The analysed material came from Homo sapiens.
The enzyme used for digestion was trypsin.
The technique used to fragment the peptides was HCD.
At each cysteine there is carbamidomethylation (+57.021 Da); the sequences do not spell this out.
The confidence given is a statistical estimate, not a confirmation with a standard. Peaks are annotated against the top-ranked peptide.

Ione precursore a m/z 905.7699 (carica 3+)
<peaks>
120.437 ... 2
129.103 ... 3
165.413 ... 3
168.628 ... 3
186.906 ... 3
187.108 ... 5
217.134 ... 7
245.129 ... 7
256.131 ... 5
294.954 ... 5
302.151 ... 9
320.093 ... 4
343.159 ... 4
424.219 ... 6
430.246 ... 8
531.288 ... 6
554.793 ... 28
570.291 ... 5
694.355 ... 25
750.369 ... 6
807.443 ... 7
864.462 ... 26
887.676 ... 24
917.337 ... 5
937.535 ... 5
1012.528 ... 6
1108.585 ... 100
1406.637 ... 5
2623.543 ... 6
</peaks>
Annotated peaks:
430.25  y4
531.29  y5 +T
694.36  y6 +Y
807.44  y7 +L
864.46  y8 +G
1108.59  y10 +PF
554.79  y10^2
187.11  b2 +SV
245.13  y2-NH3
424.22  y8-NH3^2
256.13  b3-H2O
343.16  b4-H2O
570.29  b7-H2O
302.15  internal-PFG
320.09  internal-GM[Oxidation]D
Ranking:
  SVSSVAGMGM[Oxidation]DPSTAGGVPFGLYTPASR (tentative, 60%)
  SVSSVAGM[Oxidation]GMDPSTAGGVPFGLYTPASR (speculative, 30%)
Source protein: E3 ubiquitin-protein ligase ZNRF1 (ZNRF1, Q8ND25) | Residues: 50-77 | Taxon: Homo sapiens | Precursor neutral mass: 2714.288 Da